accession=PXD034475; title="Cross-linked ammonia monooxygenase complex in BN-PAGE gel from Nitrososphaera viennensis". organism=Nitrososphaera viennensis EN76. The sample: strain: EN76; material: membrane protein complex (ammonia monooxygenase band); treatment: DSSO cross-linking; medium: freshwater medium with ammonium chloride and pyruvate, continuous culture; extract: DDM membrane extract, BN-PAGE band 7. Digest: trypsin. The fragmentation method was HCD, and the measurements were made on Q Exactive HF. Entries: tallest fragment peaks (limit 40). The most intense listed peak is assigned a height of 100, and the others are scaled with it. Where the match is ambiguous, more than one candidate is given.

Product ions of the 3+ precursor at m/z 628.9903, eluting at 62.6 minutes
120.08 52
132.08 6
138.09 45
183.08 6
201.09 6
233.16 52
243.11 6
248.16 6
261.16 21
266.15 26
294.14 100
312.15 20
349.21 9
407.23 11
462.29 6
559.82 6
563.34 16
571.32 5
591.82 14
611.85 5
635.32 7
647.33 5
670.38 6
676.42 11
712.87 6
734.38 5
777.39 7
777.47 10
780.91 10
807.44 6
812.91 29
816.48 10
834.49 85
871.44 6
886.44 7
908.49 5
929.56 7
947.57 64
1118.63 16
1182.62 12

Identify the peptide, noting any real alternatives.
LFAENQPLTHVIEAM(ox)R
Estimated confidence: very high, 99%
Not ruled out: -

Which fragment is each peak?
120.08: F immonium
233.16: a2
812.91: y14 2+
261.16: b2
1118.63: y10-CH4SO
591.82: y10 2+
1182.62: y10
780.91: y14-CH4SO 2+
635.32: y5
886.44: y15 2+
777.39: y13 2+
559.82: y10-CH4SO 2+
712.87: y12 2+
670.38: y6-CH4SO
807.44: y7-CH4SO
871.44: y7
647.33: y11-NH3 2+
908.49: y8-CH4SO
571.32: y5-CH4SO
734.38: y6

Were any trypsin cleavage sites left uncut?
No missed sites.

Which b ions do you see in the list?
b2.

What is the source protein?
ABC superfamily ATP binding cassette transporter membrane protein, Drug Exporter-1 (DrugE1) Family (NVIE_007140, A0A060HHB0), residues 219 to 234.

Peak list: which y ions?
y5, y6, y7, y10, y12, y13, y14 and y15.